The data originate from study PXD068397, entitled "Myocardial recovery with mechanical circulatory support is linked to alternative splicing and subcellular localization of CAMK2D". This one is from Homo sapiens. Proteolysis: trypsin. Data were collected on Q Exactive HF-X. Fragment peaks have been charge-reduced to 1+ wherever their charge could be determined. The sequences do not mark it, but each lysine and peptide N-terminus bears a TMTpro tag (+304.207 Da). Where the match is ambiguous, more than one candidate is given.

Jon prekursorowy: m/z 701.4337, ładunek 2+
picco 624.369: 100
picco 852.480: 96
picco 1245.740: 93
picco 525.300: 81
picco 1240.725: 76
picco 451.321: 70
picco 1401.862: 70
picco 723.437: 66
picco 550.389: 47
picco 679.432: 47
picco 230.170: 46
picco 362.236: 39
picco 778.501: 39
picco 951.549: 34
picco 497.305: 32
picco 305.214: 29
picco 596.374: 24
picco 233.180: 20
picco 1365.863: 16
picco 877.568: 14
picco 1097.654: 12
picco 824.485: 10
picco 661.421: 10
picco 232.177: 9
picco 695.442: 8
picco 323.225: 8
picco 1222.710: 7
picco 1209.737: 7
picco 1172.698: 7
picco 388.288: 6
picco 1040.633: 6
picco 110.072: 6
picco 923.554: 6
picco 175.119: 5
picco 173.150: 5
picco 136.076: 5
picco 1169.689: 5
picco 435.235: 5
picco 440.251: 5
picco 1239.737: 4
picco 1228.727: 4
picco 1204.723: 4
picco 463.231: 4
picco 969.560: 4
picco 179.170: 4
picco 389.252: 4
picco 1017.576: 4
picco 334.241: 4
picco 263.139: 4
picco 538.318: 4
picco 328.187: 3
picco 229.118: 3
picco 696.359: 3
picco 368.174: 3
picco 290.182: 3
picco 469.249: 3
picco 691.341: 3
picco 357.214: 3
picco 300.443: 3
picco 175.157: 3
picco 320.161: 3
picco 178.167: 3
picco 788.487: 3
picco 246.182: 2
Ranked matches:
  GYVVEVK: 99%
Molecular formula: C53[13C]14H110N10[15N]4O17; Precursor error: +0.3 ppm; Matched intensity: 67%; Bond coverage: 6 of 6; Source protein: Titin (TTN, Q8WZ42); Protein's organism: Homo sapiens
Marked peaks: 624.37 [b3], 852.48 [b5], 525.30 [b2], 451.32 [y1], 1401.86 [precursor], 723.44 [b4], 550.39 [y2], 679.43 [y3], 362.24 [b1], 778.50 [y4], 951.55 [b6], 497.31 [a2], 305.21 [whole tag], 596.37 [a3], 877.57 [y5], 824.49 [a5], 661.42 [y3-H2O], 695.44 [a4], 1040.63 [y6], 923.55 [a6], 136.08 [imm(Y)], 334.24 [a1], 263.14 [internal YV], 328.19 [internal VVE], 229.12 [internal VE]